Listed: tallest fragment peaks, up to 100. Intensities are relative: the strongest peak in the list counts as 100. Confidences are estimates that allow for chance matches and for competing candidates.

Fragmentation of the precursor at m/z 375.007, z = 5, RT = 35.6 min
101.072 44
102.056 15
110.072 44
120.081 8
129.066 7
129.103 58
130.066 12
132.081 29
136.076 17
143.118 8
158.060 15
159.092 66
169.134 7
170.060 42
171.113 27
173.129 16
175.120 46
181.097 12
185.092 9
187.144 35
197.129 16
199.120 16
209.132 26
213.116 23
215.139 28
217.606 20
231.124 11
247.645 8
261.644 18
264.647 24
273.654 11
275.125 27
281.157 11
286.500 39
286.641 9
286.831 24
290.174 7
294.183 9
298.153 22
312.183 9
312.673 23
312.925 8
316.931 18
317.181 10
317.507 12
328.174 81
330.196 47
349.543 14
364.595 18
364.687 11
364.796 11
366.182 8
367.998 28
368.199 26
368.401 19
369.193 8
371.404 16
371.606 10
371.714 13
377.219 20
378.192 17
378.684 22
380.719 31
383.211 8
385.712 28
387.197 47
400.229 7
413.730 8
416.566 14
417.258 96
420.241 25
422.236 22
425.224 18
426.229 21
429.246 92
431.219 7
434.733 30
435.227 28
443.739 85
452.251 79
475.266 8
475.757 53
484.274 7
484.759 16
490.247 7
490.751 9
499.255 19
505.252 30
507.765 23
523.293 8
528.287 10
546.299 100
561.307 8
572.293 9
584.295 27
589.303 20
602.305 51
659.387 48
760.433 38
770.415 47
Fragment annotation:
ion	m/z
imm. Q	101.072
imm. E	102.056
imm. H	110.072
imm. W	159.092
y1	175.120
int PS	185.092
int TL-CO	187.144
int TL-H2O	197.129
y4++	209.132
int TL	215.139
y5-H2O++	264.647
y5++	273.654
int HH	275.125
y8+++	286.500
b4-NH3++	286.641
b2-NH3	298.153
y6++	330.196
precursor-H2O^5	371.404
precursor-NH3^5	371.606
y7-H2O++	371.714
b6-H2O++	378.192
b6-NH3++	378.684
y7++	380.719
b6++	387.197
y4-NH3	400.229
y4	417.258
y8-H2O++	420.241
y8++	429.246
b7-H2O++	434.733
b7-NH3++	435.227
b7++	443.739
y9-H2O++	484.274
y9-NH3++	484.759
b8-NH3++	499.255
b8++	507.765
y5-H2O	528.287
y5	546.299
a4	561.307
b4	589.303
y6	659.387
y7	760.433
Likeliest peptide: WKHHPSIQPTLEGGKR (confidence 0.98)
Monoisotopic mass: 1869.9962 Da
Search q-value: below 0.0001
From protein: Electron transfer flavoprotein-ubiquinone oxidoreductase, mitochondrial (Etfdh, Q921G7)
Residues: 342-357
Species: Mus musculus
Neutral mass: 1869.999 Da
Order taken from the database: W1-H4, P5-S6, G13-K15
Probably co-isolated: NRGPPPSWGR (3+), giving b3 328.174, b4 425.224, y4 505.252, y5 602.305

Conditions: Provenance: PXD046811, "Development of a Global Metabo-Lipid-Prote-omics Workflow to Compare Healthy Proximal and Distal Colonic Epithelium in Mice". The sample was obtained from Mus musculus. Sample conditions: genotype: wild type; health: healthy. Proteins were cut into peptides with trypsin. The fragmentation method was HCD, and the measurements were made on Q Exactive HF-X.